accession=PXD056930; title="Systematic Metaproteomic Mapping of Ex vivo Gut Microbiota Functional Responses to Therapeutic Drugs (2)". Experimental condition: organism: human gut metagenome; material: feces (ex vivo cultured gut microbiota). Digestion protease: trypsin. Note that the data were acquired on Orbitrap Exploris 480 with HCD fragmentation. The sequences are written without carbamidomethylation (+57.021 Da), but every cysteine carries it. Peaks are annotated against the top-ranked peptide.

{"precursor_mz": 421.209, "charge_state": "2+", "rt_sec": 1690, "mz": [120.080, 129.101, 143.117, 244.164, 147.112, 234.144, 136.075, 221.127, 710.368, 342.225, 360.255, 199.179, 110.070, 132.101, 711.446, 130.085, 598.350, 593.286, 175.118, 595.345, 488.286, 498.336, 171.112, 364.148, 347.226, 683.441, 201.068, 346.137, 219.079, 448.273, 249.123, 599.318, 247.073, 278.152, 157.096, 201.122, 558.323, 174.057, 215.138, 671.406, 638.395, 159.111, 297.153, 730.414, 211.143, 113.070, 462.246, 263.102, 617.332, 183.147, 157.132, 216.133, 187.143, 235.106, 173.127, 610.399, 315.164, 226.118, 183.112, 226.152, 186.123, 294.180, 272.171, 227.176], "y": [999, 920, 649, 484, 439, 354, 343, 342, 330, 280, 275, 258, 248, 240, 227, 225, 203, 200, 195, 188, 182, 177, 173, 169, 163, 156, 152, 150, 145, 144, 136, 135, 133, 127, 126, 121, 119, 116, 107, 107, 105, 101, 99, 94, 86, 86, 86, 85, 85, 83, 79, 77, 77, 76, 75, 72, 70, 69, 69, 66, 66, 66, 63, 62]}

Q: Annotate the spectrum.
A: 147.112 (y1) | 234.144 (y2) | 347.226 (y3) | 448.273 (y4) | 595.345 (y5) | 710.368 (y6) | 247.073 (b2) | 129.101 (y1-H2O) | 130.085 (y1-NH3) | 216.133 (y2-H2O) | 219.079 (a2) | 346.137 (internal-DFT-H2O) | 364.148 (internal-DFT) | 120.080 (F immonium)

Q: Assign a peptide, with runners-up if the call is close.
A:
#1 MDFTLSK - confident, 99%

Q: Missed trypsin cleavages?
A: Zero.

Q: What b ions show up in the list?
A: b2.